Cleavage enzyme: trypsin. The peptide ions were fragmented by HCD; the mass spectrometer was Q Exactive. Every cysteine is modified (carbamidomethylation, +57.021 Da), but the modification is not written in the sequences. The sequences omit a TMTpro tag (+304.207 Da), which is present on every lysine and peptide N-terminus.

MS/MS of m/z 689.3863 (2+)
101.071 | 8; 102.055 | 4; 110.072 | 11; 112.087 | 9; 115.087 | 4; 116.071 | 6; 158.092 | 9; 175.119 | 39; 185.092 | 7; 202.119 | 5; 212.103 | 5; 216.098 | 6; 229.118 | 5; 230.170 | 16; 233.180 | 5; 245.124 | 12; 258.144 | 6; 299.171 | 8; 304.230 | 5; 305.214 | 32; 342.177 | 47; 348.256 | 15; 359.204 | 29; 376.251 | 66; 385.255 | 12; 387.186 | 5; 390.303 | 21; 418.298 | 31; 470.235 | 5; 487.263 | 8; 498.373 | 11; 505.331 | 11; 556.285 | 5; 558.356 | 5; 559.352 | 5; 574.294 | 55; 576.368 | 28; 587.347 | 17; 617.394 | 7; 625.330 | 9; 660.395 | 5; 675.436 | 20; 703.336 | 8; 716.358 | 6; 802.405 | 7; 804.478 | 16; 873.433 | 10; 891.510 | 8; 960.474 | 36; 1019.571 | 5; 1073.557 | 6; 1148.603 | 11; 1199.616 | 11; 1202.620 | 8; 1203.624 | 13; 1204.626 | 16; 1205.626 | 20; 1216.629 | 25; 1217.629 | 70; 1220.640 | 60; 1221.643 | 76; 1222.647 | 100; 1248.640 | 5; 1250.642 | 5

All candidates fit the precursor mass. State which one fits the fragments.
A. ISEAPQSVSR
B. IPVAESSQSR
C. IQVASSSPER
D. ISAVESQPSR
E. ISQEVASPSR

D, ISAVESQPSR.

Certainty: secure, 99%
Peaks accounted for: 574.294 is y5+, 342.177 is y3-NH3+, 175.119 is y1+, 960.474 is y9+, 305.214 is cleaved tag, 418.298 is b1+, 359.204 is y3+, 576.368 is b3+, 390.303 is a1+, 675.436 is b4+, 804.478 is b5+, 245.124 is y2-NH3+, 505.331 is b2+, 112.087 is Imm-R-NH3, 158.092 is y1-NH3+, 101.071 is Imm-Q, 487.263 is y4+, 703.336 is y6+, 891.510 is b6+, 802.405 is y7+, 258.144 is internal-SAV, 387.186 is internal-SAVE, 556.285 is y5-H2O+, 1019.571 is b7+, 470.235 is y4-NH3+, 558.356 is b3-H2O+, 102.055 is Imm-E